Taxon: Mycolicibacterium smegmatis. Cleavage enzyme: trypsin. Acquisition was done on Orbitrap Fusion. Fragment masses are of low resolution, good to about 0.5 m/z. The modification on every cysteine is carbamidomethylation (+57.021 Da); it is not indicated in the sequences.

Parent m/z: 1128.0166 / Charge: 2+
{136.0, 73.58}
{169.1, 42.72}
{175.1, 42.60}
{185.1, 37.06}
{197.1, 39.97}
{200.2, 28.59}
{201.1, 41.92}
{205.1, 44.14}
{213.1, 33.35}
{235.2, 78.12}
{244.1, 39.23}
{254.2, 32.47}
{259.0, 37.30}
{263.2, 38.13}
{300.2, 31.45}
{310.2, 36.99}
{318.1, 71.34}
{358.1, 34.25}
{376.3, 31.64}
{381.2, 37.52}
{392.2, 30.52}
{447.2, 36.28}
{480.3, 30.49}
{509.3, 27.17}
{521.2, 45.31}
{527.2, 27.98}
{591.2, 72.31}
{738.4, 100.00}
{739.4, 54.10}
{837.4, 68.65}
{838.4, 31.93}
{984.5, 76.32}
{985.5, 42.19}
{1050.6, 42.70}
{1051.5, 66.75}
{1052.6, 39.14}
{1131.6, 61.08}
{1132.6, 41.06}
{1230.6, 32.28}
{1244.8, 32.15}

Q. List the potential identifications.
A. YVEEMGGMNLFFVFGSGGSAR (99%)

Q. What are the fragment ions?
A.
- 175.1: y1
- 235.2: a2
- 263.2: b2
- 392.2: b3
- 447.2: y5
- 521.2: b4
- 738.4: y8
- 739.4: y8 13C
- 837.4: y9
- 838.4: y9 13C
- 984.5: y10
- 985.5: y10 13C
- 1131.6: y11
- 1132.6: y11 13C
- 1244.8: y12

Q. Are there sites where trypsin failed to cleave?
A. Missed cleavages: none.

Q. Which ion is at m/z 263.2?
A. m/z 263.2 is labelled b2, which refers to the first 2 residues (YV), charge 1+.